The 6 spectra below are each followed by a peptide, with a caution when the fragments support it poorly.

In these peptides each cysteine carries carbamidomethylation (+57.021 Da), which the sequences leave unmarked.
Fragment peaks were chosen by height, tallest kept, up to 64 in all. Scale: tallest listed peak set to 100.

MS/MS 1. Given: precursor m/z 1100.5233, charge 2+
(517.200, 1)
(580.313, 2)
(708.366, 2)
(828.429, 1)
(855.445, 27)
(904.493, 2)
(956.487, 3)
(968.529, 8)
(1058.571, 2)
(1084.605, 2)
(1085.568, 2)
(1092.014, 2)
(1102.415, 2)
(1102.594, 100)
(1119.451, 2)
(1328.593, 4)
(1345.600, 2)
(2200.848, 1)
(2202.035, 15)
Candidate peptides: no confident match

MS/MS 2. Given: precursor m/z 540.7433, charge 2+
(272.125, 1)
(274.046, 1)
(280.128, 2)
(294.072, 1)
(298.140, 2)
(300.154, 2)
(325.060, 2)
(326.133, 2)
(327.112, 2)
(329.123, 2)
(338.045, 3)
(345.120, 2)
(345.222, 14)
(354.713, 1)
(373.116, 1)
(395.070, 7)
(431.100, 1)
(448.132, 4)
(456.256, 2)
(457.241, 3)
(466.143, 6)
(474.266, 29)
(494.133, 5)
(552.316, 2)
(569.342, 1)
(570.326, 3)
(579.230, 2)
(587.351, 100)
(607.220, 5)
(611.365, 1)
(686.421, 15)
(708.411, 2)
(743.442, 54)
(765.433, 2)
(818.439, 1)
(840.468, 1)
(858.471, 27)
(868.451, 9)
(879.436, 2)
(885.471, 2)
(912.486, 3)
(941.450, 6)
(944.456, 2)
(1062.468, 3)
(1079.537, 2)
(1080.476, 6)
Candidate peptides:
- M(ox)AGEMAEGLR: about even
- MAGEM(ox)AEGLR: less likely
These differ only in where the modification sits.
Interpreted peaks under the best match:
y3	345.22
y4	474.27
b6	607.22
y4-H2O	456.26
y4-NH3	457.24
a6	579.23
parent	1080.48

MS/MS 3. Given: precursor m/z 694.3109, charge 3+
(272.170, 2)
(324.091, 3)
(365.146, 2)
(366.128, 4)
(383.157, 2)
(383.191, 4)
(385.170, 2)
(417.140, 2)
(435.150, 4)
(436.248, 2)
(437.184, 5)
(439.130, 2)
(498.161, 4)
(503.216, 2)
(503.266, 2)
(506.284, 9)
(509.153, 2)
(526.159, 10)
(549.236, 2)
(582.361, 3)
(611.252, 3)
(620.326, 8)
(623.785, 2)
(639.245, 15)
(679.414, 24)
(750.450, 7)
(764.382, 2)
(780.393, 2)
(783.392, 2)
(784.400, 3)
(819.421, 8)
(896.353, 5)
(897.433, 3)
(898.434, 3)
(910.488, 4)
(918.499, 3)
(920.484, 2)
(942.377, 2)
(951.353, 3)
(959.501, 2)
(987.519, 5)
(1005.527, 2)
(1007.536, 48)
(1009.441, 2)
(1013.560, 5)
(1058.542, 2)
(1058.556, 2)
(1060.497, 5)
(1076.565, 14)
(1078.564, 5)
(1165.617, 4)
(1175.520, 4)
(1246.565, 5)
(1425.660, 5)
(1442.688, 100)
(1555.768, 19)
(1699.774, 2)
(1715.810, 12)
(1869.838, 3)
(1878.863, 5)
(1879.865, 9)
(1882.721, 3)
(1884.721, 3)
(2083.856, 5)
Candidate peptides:
- SDYCLPVADYNYNPHPR: almost certain
Formula: C92H129N25O29S
Error: -0.0 ppm
Bonds covered: 12 of 16
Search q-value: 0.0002
Interpreted peaks:
y2	272.17
y4	506.28
y5	620.33
y6	783.39
y7	897.43
y8	1060.50
y9	1175.52
y10	1246.57
y10^2	623.79
y12	1442.69
y13	1555.77
y14	1715.81
y15	1878.86
b3	366.13
b4	526.16
b5	639.25
y12-NH3	1425.66
a5	611.25
int PVAD	383.19
int YCL	437.18
int DYC	439.13
y15 13C	1879.87

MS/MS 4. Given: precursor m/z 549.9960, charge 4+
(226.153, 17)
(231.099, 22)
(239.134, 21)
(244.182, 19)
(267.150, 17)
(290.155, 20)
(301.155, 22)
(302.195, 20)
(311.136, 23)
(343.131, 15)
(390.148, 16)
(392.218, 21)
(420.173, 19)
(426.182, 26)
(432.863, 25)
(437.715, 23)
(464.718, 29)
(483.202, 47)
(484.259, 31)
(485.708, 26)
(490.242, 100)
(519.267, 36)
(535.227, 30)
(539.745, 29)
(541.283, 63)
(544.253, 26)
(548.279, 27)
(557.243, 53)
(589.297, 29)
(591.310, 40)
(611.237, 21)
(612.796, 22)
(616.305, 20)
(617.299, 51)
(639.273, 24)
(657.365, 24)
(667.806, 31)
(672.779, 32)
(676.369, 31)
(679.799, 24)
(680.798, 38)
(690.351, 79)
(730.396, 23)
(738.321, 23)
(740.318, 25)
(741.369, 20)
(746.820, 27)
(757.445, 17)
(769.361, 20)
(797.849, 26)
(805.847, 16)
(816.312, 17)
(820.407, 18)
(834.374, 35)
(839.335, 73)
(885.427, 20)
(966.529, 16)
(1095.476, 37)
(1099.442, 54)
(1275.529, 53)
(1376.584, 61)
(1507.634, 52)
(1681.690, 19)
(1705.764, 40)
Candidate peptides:
- YFFFHHSHGDTMTVMDPK: highly likely
Formula: C101H137N25O27S2
Error: -0.4 ppm
Bonds covered: 6 of 17
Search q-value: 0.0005
Interpreted peaks:
y4	490.24
y5	589.30
y6	690.35
b2	311.14
b10	1275.53
b11	1376.58
b12	1507.63
b11-H2O^2	679.80

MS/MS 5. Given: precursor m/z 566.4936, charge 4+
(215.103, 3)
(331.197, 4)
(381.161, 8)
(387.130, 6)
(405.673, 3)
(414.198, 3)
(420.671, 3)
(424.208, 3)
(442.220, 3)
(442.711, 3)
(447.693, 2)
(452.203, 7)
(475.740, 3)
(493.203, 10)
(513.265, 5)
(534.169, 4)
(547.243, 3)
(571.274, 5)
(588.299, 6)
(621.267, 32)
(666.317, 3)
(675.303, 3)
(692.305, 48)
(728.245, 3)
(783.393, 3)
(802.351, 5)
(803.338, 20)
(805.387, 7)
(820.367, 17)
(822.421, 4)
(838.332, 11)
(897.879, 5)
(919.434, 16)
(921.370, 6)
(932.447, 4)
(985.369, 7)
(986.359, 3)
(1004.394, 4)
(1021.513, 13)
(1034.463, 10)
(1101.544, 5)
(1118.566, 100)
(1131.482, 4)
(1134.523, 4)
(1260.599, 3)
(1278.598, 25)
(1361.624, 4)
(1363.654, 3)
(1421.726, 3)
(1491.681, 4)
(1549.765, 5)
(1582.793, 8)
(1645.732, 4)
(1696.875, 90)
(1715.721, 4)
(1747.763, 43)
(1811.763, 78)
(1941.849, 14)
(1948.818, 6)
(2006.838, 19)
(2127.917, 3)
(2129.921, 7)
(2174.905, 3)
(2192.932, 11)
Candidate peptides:
- AWGHPCEM(ox)CPAQPHPCRR: almost certain
Formula: C93H139N33O26S4
Error: +0.0 ppm
Bonds covered: 9 of 17
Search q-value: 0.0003
Interpreted peaks:
y4	588.30
y6	822.42
y7^2	475.74
y8	1021.51
y9	1118.57
y10	1278.60
y14	1811.76
y15	1948.82
b4	452.20
b7	838.33
b8	985.37
y4-NH3	571.27
y6-NH3	805.39
y9-NH3	1101.54
y14-CH4SO	1747.76
y14-NH3^2	897.88
y16-CH4SO	1941.85
y17-CH4SO	2127.92
y17-NH3	2174.91
b8-CH4SO	921.37
a4	424.21
int PCEM(ox)	534.17

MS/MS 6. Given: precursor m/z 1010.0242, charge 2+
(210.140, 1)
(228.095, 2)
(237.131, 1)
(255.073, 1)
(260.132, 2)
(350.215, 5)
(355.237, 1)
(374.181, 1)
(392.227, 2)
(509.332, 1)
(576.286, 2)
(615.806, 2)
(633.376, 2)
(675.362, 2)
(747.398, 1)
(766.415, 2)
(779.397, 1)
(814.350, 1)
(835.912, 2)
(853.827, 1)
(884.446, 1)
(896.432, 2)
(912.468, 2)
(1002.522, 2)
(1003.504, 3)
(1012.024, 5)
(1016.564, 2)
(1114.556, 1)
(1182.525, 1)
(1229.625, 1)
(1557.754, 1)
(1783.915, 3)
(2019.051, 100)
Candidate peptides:
- VHLLSTDHLEQAVNTWR: highly likely
Formula: C89H139N27O27
Error: +0.2 ppm
Bonds covered: 7 of 16
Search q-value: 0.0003
Interpreted peaks:
y4	576.29
y5	675.36
y8	1003.50
b2	237.13
b3	350.22
b7	766.42
b9	1016.56
b14^2	779.40
b6-H2O	633.38
parent	2019.05

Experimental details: Biological source: Homo sapiens. enzyme=trypsin. Instrument = timsTOF Pro. Multiply charged fragments may be listed at their singly charged m/z, since the data were charge-deconvoluted.